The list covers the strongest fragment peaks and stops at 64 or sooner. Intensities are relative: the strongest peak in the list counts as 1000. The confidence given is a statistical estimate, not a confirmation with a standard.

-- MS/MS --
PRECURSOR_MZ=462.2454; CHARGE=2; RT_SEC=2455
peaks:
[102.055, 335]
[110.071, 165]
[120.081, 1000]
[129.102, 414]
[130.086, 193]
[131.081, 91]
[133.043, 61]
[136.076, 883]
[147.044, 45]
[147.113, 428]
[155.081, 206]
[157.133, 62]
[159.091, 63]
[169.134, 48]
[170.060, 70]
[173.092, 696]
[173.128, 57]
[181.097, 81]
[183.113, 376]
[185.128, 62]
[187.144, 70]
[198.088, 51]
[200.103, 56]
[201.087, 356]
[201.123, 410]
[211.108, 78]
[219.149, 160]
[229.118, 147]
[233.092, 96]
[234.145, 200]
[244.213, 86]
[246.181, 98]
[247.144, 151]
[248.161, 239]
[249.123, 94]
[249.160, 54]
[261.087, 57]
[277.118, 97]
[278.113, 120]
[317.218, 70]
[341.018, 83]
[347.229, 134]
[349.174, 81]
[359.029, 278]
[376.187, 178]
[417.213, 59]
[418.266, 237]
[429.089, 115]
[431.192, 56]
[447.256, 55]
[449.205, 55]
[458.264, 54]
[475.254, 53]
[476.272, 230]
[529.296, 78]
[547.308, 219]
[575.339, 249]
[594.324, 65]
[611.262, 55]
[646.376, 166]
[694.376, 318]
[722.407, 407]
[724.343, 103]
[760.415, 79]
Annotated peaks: y1-H2O at 129.102; y1-NH3 at 130.086; immonium Y at 136.076; y1 at 147.113; y2 at 234.145; b2-NH3 at 261.087; b2 at 278.113; y3 at 349.174; y5 at 575.339; y6 at 646.376; y7 at 760.415
Ranking:
* YNALLDSK, 0.99
Modified residues: none
Chemical formula: C41H66N10O14
Precursor mass error: +0.3 ppm
Intensity explained: 25%
Cleavages seen: 6 of 7
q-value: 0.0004
Species: Entamoeba histolytica

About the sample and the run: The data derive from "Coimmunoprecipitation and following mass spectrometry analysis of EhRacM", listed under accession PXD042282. Derived from Entamoeba histolytica HM-1:IMSS. Recorded for this sample: strain: HM-1:IMSS; material: trophozoites; genotype: HA-EhRacM overexpression; treatment: DSP crosslinking; medium: BIS medium; extract: anti-HA co-immunoprecipitation eluate. Protein digestion was performed with trypsin. Acquired on Orbitrap Fusion Lumos.